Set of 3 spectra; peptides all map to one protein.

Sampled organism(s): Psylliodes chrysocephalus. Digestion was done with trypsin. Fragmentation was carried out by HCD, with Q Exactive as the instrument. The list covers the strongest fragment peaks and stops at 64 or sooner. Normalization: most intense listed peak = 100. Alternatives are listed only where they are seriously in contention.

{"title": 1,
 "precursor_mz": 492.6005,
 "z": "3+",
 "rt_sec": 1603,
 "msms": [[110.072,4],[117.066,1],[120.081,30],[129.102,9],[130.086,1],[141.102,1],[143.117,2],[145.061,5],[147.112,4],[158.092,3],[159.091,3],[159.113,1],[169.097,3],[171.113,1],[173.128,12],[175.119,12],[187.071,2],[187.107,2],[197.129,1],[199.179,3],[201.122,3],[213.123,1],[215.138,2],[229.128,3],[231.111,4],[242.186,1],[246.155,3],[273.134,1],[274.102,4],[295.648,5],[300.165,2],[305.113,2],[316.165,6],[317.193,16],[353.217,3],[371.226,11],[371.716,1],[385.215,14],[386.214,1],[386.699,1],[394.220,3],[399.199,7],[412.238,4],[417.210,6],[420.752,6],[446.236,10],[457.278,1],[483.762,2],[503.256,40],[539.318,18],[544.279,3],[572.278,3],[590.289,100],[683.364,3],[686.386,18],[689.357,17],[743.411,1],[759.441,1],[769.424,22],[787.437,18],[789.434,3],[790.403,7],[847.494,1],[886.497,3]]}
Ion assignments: 175.119 (y1); 246.155 (y2); 317.193 (y3); 446.236 (y4); 503.256 (y5); 590.289 (y6); 295.648 (y6²⁺); 689.357 (y7); 790.403 (y8); 242.186 (b2); 371.226 (b3); 539.318 (b5); 686.386 (b6); 787.437 (b7); 394.220 (b7²⁺); 886.497 (b8); 158.092 (y1-NH3); 229.128 (y2-NH3); 300.165 (y3-NH3); 572.278 (y6-H2O); 386.699 (y8-H2O²⁺); 544.279 (y11-H2O²⁺); 353.217 (b3-H2O); 769.424 (b7-H2O); 385.215 (b7-H2O²⁺); 759.441 (a7); 117.066 (int(SG-CO)); 141.102 (int(PA-CO)); 145.061 (int(SG)); 159.113 (int(VS-CO)); 169.097 (int(PA)); 173.128 (int(TV-CO)); 187.071 (int(GE)); 187.107 (int(VS)); 201.122 (int(TV)); 274.102 (int(SGE)); 316.165 (int(PAF)); 417.210 (int(PAFT)); 120.081 (Imm-F)
Best hit: KLEPAFTVSGEAAR
Est. probability: 0.99
Close rivals: none

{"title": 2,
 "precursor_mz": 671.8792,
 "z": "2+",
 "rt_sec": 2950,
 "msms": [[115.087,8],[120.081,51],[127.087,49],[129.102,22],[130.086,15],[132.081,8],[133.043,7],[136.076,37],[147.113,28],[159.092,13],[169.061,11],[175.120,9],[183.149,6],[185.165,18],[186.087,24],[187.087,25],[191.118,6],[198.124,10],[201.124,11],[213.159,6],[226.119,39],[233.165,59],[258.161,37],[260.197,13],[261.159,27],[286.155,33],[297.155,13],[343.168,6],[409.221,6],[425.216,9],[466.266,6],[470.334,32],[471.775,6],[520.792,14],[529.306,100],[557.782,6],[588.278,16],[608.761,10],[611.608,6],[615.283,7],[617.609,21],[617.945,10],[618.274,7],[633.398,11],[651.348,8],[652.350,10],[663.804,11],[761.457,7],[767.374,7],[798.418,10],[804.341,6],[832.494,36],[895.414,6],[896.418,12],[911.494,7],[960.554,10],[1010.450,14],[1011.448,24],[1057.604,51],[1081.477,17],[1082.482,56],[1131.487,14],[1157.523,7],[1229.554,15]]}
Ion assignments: 147.113 (y1); 260.197 (y2); 470.334 (y4); 633.398 (y5); 761.457 (y6); 832.494 (y7); 960.554 (y8); 1057.604 (y9); 529.306 (y9²⁺); 286.155 (b2); 129.102 (y1-H2O); 130.086 (y1-NH3); 520.792 (y9-NH3²⁺); 258.161 (a2); 297.155 (int(PQA)); 425.216 (int(PQAQ)); 588.278 (int(PQAQY)); 136.076 (Imm-Y); 159.092 (Imm-W)
Best hit: VWPQAQYPLIK
Est. probability: 0.99
Close rivals: none
Another precursor seems to contribute: IFADEDLEFSR, charge 2, m/z 671.32; its peaks: 175.120 (y1); 261.159 (b2); 409.221 (y3); 651.348 (y5); 895.414 (y7); 1010.450 (y8); 1081.477 (y9)

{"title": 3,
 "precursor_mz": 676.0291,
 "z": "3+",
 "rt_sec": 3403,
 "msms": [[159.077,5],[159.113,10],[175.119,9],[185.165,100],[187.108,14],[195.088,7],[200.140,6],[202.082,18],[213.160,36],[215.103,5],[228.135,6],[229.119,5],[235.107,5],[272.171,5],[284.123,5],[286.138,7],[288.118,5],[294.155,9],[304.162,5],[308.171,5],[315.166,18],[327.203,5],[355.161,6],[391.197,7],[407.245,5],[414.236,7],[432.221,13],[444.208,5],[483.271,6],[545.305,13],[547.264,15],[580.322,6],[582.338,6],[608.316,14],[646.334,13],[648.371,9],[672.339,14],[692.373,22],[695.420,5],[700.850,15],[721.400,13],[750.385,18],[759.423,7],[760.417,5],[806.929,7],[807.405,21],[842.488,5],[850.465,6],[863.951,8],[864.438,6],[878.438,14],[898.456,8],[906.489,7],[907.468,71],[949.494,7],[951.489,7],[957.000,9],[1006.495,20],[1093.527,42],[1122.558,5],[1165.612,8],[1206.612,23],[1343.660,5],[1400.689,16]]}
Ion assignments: 175.119 (y1); 304.162 (y2); 432.221 (y3); 545.305 (y4); 692.373 (y5); 807.405 (y6); 878.438 (y7); 1006.495 (y9); 1093.527 (y10); 547.264 (y10²⁺); 1206.612 (y11); 1343.660 (y12); 672.339 (y12²⁺); 1400.689 (y13); 700.850 (y13²⁺); 750.385 (y14²⁺); 806.929 (y15²⁺); 863.951 (y16²⁺); 907.468 (y17²⁺); 957.000 (y18²⁺); 213.160 (b2); 414.236 (b4); 898.456 (y17-H2O²⁺); 185.165 (a2); 159.113 (int(VS-CO)); 187.108 (int(VS)); 195.088 (int(GH)); 200.140 (int(NI-CO)); 202.082 (int(SN)); 228.135 (int(NI)); 294.155 (int(VGH)); 308.171 (int(GHL)); 315.166 (int(SNI)); 327.203 (int(NIV))
Best hit: LVSNIVGHLSGAADFIQER
Est. probability: 0.99
Close rivals: none

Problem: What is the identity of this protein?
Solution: Catalase (PSYICH_LOCUS2330, A0A9P0CCJ7).

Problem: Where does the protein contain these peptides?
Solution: VWPQAQYPLIK (299-309), KLEPAFTVSGEAAR (414-427), LVSNIVGHLSGAADFIQER (455-473).

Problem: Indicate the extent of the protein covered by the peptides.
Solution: 44 of 503 residues; coverage 9%.